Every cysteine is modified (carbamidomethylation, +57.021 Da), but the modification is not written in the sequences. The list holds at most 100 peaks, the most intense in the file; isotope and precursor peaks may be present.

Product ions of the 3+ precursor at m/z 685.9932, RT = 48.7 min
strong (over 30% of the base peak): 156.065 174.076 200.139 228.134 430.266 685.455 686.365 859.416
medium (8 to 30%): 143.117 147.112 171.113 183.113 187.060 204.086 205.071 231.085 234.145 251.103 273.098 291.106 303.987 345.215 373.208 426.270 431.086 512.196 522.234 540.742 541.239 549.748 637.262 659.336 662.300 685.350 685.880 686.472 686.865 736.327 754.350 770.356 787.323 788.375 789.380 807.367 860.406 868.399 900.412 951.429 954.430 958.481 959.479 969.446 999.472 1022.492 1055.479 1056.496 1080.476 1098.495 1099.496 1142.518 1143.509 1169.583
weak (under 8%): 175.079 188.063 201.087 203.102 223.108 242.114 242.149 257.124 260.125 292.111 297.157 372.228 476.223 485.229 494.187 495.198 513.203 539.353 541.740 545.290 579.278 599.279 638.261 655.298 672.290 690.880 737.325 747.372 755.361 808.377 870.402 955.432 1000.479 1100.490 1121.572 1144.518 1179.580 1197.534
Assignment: AVSMHEVNTEVAENDPVSK
Assignment confidence: very high, 99%
Modified residues: none | Molecular formula: C85H138N24O33S | Matched intensity: 29% | Backbone bonds with an ion: 13 of 18 | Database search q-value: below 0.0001 | Species: Bos taurus
Fragment assignments: 143.117: a2+; 147.112: y1+; 171.113: b2+; 234.145: y2+; 430.266: y4+; 476.223: b9-H2O++; 485.229: b9++; 540.742: b10-H2O++; 541.239: b10-H2O++ isotope; 541.740: b10-H2O++ 2nd isotope; 545.290: y5+; 549.748: b10++; 599.279: b11++; 655.298: b6+; 659.336: y6+; 754.350: b7+; 770.356: y7-H2O+; 788.375: y7+; 789.380: y7+ isotope; 859.416: y8+; 868.399: b8+; 951.429: b9-H2O+; 958.481: y9+; 959.479: y9+ isotope; 969.446: b9+; 1080.476: b10-H2O+; 1098.495: b10+; 1099.496: b10+ isotope; 1100.490: b10+ 2nd isotope

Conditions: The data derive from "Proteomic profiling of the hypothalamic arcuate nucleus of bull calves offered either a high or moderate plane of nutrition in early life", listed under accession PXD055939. Organism of origin: Bos taurus. Recorded for this sample: material: hypothalamic arcuate nucleus. Digestion protease: trypsin. Measured on Q Exactive HF (HCD).